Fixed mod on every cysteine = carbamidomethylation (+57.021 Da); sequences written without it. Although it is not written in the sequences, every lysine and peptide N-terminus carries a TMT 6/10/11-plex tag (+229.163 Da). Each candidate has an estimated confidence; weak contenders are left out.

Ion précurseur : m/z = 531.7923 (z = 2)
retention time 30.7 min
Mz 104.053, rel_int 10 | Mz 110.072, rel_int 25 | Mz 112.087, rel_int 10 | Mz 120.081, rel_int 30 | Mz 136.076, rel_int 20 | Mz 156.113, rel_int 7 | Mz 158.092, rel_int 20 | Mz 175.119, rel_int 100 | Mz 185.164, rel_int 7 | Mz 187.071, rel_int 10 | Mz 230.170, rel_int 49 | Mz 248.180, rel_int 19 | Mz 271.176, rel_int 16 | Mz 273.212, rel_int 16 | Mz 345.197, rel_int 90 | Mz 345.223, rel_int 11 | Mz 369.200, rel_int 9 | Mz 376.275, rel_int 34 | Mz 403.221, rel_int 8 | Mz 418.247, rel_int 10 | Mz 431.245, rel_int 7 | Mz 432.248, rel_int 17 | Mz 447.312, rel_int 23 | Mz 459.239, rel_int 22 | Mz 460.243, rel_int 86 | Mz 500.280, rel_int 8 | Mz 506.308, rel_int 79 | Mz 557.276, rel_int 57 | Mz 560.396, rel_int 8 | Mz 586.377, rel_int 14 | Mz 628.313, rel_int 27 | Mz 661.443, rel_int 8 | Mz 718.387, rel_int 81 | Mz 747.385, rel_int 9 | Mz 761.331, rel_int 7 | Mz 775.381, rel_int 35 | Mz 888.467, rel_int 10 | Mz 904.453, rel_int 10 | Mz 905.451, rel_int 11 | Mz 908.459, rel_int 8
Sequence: DPDAFLR - 98%
PTMs: only the fixed ones
Molecular formula: C45[13C]4H76N11[15N]O14
Calculated monoisotopic mass: 1061.5708 Da
Cleavages seen: 5 of 6
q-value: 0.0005
Organism: Oceanidesulfovibrio marinus
Neutral mass: 1061.570 Da
Order not fixed by the main ion series: P2-D3
Peak assignments:
- imm(R-NH3), 112.087
- imm(F), 120.081
- y1-NH3, 158.092
- y1, 175.119
- internal DA, 187.071
- cleaved tag, 230.170
- y2-NH3, 271.176
- b1, 345.197
- y3-NH3, 418.247
- y4, 506.308
- b3, 557.276
- b4, 628.313
- y6, 718.387
- a5, 747.385
- b5, 775.381
- b6, 888.467

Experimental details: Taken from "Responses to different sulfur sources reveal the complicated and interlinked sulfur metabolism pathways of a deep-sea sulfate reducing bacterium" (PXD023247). Sample origin: Oceanidesulfovibrio marinus. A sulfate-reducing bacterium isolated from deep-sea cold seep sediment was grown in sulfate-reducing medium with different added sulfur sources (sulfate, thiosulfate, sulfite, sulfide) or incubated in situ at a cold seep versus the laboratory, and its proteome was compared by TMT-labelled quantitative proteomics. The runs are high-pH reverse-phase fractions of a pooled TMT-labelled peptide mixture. Sample conditions: run type: fraction series; strain: CS1; material: cells. Digestion: trypsin. The instrument was Q Exactive Plus, and the fragmentation method was HCD.